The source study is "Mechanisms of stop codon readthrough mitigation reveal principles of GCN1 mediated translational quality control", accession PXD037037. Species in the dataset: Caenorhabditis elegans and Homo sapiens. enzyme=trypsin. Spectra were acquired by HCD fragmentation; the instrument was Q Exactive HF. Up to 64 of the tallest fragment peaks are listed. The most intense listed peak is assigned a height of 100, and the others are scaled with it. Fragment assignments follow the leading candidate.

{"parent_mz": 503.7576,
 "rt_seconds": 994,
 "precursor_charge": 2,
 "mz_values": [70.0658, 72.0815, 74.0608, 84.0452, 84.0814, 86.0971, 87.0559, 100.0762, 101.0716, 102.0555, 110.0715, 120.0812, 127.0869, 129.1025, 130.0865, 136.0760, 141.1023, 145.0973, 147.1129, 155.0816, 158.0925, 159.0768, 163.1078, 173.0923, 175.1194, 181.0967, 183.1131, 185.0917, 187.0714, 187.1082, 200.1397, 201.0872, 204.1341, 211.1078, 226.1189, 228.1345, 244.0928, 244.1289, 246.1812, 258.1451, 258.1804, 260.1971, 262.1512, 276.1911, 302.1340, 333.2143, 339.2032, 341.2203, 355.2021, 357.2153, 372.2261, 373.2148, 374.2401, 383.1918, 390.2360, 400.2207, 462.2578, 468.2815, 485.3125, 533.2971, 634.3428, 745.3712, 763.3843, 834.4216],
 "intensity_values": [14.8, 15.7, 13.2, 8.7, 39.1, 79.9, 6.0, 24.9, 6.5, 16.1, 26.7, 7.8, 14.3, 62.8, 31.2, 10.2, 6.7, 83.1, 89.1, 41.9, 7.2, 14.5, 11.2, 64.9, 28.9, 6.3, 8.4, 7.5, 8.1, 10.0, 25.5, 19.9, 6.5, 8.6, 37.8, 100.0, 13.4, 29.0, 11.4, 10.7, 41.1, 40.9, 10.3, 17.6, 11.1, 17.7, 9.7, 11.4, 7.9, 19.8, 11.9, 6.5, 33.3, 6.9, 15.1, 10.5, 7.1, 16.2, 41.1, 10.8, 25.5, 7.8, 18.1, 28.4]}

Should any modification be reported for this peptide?
No, none to report.

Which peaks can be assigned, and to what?
147.1129 (y1), 246.1812 (y2), 333.2143 (y3), 462.2578 (y4), 533.2971 (y5), 634.3428 (y6), 763.3843 (y7), 834.4216 (y8), 173.0923 (b2), 244.1289 (b3), 129.1025 (y1-H2O), 130.0865 (y1-NH3), 258.1451 (y5-H2O^2+), 745.3712 (y7-H2O), 155.0816 (b2-H2O), 226.1189 (b3-H2O), 145.0973 (a2), 302.1340 (internal TAE), 72.0815 (immonium V), 74.0608 (immonium T), 84.0452 (immonium E-H2O), 84.0814 (immonium K-NH3), 102.0555 (immonium E)

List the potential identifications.
ATAETAESVK
Confidence: near certain
Alternative assignments: none

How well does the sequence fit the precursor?
The mass error is +2.8 ppm, as the calculated m/z is 503.7562.

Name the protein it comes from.
Plasma membrane calcium-transporting ATPase mca-1 (mca-1, G5EFR6, Caenorhabditis elegans), residues 1191 to 1200.